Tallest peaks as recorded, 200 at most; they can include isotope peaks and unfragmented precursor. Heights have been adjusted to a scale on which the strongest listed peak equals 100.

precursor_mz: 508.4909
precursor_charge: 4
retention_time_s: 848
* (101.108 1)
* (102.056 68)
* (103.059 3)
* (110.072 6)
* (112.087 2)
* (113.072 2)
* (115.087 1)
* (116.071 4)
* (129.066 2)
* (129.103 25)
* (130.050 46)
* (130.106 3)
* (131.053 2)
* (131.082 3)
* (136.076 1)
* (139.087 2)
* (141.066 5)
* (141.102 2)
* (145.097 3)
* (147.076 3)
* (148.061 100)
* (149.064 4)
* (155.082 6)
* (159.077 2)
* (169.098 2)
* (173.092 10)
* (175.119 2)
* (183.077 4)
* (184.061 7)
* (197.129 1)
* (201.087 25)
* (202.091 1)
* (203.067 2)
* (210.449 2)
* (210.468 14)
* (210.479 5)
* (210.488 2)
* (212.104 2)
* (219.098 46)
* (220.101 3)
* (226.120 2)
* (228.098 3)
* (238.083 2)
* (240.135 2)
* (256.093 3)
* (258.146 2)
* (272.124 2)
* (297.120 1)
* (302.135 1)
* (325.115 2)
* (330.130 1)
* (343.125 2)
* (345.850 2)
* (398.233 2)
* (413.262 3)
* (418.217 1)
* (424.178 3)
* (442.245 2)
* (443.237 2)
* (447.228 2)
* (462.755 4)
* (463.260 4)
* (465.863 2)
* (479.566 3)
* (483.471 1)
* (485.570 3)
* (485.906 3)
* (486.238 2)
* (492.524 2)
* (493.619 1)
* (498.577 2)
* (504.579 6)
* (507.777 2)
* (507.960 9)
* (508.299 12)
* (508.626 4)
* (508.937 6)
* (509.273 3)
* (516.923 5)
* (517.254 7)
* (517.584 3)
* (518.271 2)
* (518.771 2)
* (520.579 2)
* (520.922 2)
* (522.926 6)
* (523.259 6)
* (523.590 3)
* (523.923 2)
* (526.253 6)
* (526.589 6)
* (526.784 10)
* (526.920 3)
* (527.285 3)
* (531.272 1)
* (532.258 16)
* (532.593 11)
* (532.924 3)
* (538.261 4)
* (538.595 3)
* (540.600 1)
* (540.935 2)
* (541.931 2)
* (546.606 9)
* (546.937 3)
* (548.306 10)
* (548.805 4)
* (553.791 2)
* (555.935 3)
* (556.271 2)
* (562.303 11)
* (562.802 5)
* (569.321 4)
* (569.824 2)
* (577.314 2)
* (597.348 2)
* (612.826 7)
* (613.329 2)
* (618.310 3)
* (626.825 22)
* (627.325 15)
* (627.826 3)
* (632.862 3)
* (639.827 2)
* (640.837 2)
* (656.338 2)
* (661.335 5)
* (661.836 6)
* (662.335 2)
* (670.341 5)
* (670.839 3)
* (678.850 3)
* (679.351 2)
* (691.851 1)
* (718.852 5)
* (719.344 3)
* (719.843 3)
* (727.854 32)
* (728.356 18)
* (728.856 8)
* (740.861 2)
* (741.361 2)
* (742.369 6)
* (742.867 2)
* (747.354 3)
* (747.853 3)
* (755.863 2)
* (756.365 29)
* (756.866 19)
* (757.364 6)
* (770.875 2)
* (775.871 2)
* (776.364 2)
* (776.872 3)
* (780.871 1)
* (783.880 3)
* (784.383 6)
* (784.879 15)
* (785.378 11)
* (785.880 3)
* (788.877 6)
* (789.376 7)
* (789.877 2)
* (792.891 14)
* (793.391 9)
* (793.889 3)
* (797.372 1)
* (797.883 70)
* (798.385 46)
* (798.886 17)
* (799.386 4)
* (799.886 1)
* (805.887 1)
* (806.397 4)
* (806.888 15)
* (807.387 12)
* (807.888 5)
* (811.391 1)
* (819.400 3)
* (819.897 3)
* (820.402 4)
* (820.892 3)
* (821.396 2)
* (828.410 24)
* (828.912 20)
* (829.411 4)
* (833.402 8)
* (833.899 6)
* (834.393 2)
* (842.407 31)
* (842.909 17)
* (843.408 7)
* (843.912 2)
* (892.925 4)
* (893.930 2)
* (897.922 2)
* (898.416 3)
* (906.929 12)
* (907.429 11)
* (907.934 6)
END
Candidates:
  KQRPREEQAESDGTAEAE | confident, 99%
Mods: none
Theoretical neutral mass: 2029.9301 Da
Precursor mass error: +2.2 ppm
Explained intensity: 64%
Bonds covered: 13 of 17
Measured neutral mass: 2029.934 Da
Order taken from the database: K1-R3, P4-E6
Identified fragments:
- a(1), 101.108
- immonium E, 102.056
- immonium E M+1, 103.059
- immonium R-NH3, 112.087
- y(1)-H2O, 130.050
- y(1)-H2O M+1, 131.053
- internal GT-CO, 131.082
- internal GT-H2O, 141.066
- internal TA-CO, 145.097
- y(1), 148.061
- y(1) M+1, 149.064
- internal TA-H2O, 155.082
- internal GT, 159.077
- internal TA, 173.092
- y(2)-H2O, 201.087
- y(2)-H2O M+1, 202.091
- internal SD, 203.067
- y(2), 219.098
- y(2) M+1, 220.101
- b(2)-NH3, 240.135
- internal AEA, 272.124
- internal TAE, 302.135
- y(3)-H2O, 330.130
- b(6)++, 398.233
- b(3), 413.262
- b(10)+++, 418.217
- b(11)+++, 447.228
- b(7)++, 462.755
- b(7)++ M+1, 463.260
- b(12)+++, 485.570
- b(12)+++ M+1, 485.906
- b(12)+++ M+2, 486.238
- b(13)+++, 504.579
- b(8)-NH3++, 518.271
- b(8)-NH3++ M+1, 518.771
- b(8)++, 526.784
- b(8)++ M+1, 527.285
- b(14)+++, 538.261
- b(14)+++ M+1, 538.595
- b(9)-NH3++, 553.791
- b(9)++, 562.303
- b(9)++ M+1, 562.802
- b(10)-NH3++, 618.310
- b(10)++, 626.825
- b(10)++ M+1, 627.325
- b(10)++ M+2, 627.826
- b(11)-H2O++, 661.335
- b(11)-H2O++ M+1, 661.836
- b(11)-H2O++ M+2, 662.335
- b(11)++, 670.341
- b(11)++ M+1, 670.839
- b(12)-H2O++, 718.852
- b(12)-NH3++, 719.344
- b(12)-NH3++ M+1, 719.843
- b(12)++, 727.854
- b(12)++ M+1, 728.356
- b(12)++ M+2, 728.856
- b(13)-H2O++, 747.354
- b(13)-H2O++ M+1, 747.853
- b(13)++, 756.365
- b(13)++ M+1, 756.866
- b(13)++ M+2, 757.364
- b(14)-H2O++, 797.883
- b(14)-H2O++ M+1, 798.385
- b(14)-H2O++ M+2, 798.886
- b(14)-H2O++ M+3, 799.386
- b(14)++, 806.888
- b(14)++ M+1, 807.387
- b(14)++ M+2, 807.888
- b(15)-H2O++, 833.402
- b(15)-H2O++ M+1, 833.899
- b(15)++, 842.407
- b(15)++ M+1, 842.909
- b(15)++ M+2, 843.408
- b(15)++ M+3, 843.912
- b(16)-H2O++, 897.922
- b(16)-NH3++, 898.416
- b(16)++, 906.929
- b(16)++ M+1, 907.429
- b(16)++ M+2, 907.934

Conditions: The origin of the sample is Macrostomum lignano. Sample details: strain: DV1; material: tail tissue; extract: deglycosylated. Digestion was done with Lys-N. Peptides were fragmented with HCD and the spectra were recorded on Q Exactive.